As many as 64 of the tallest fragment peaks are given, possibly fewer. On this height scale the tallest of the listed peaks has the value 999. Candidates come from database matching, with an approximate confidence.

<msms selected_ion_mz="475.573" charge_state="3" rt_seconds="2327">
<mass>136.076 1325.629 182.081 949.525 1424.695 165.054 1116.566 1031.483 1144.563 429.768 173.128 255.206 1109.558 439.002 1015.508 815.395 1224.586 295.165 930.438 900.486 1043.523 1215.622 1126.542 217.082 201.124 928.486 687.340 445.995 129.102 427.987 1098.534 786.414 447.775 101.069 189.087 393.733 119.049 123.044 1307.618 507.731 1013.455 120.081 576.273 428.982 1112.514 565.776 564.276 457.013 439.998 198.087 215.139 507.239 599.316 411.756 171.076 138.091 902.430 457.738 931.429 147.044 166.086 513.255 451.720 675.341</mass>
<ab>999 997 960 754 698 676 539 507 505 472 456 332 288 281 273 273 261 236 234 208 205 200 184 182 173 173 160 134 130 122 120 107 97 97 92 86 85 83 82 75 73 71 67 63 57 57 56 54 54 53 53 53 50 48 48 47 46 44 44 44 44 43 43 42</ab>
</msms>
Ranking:
1. VTDDRAKQSELY (0.99)
Molecular formula: C60H97N17O23; Cleavages seen: 7 of 11; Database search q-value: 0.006; Organism: Homo sapiens; Measured neutral mass: 1423.697 Da; Stretches of unproven order: D4-K7, S9-E10
Marked peaks: 101.07 (Imm-Q), 136.08 (Imm-Y), 173.13 (a2), 182.08 (y1), 201.12 (b2), 295.17 (y2), 457.74 (b8++), 565.78 (b10++), 786.41 (b7), 1109.56 (y9), 1224.59 (y10), 1307.62 (y11-H2O), 1325.63 (y11), 1424.70 (parent)

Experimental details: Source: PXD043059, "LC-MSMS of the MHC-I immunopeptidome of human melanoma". Taxon: Homo sapiens. Recorded for this sample: extract: MHC class I immunoprecipitated peptides. No protease step here; the peptides were measured undigested. Instrument used: orbitrap.